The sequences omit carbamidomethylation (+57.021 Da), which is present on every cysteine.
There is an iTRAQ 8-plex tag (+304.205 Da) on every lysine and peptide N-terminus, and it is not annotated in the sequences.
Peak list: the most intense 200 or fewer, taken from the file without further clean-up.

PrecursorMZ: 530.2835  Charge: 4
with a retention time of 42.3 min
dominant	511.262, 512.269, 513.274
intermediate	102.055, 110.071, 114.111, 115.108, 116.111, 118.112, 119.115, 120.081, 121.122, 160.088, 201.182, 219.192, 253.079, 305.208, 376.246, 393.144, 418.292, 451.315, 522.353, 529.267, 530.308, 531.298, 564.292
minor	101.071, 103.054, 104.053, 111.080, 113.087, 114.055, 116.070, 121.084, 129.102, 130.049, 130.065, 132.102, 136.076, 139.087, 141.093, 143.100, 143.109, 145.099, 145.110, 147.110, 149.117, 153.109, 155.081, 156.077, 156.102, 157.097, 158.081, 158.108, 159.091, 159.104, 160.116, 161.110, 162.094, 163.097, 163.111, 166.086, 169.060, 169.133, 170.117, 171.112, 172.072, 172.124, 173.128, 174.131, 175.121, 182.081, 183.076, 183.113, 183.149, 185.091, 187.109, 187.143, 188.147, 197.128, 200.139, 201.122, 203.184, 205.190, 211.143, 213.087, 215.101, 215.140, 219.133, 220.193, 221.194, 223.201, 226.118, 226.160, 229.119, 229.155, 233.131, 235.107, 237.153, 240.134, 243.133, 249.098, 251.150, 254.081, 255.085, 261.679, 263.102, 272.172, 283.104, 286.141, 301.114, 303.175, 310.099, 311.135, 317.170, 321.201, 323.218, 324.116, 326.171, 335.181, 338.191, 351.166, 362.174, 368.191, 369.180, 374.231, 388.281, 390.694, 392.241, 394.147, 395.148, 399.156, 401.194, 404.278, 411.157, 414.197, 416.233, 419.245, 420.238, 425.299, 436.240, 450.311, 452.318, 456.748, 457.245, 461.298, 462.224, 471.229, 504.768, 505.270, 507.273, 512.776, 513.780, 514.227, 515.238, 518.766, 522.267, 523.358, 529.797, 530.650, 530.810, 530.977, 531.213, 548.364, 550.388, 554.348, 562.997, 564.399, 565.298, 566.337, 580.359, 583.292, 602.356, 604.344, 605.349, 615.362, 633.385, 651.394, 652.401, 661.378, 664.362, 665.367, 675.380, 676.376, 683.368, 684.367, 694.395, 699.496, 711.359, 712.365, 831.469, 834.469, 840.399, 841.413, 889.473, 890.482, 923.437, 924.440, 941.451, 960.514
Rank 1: SDGFETLEGNIEAK
Confidence in the match: 90%
Alternatives: nothing close
Molecular formula: C78[13C]14H148N22[15N]2O32 | Theoretical neutral mass: 2117.1102 Da | Precursor mass error: -2.5 ppm | Explained intensity: 21% | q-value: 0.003 | Neutral mass: 2117.105 Da | Residues the ladder does not order: L7-I11
Assigned peaks: 451.32 y1, 114.11 reporter ion, 115.11 reporter ion, 116.11 reporter ion, 118.11 reporter ion, 522.35 y2, 564.29 b3, 102.06 Imm-E, 121.12 reporter ion, 119.12 reporter ion, 711.36 b4, 507.27 b2, 651.39 y3, 840.40 b5, 452.32 y1 M+1, 923.44 b6-18, 941.45 b6, 633.39 y3-18, 683.37 a4, 523.36 y2 M+1, 392.24 b1, 652.40 y3 M+1, 712.37 b4 M+1, 565.30 b3 M+1, 684.37 a4 M+1, 374.23 y4-17^2+, 261.68 y2^2+, 226.16 y1^2+, 924.44 b6-18 M+1

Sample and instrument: The sample is from Penaeus vannamei. Sample details: material: hepatopancreas; treatment: white spot syndrome virus infection; time: 12 h post infection. Enzyme used for proteolysis: trypsin. Instrument for these spectra: Q Exactive HF.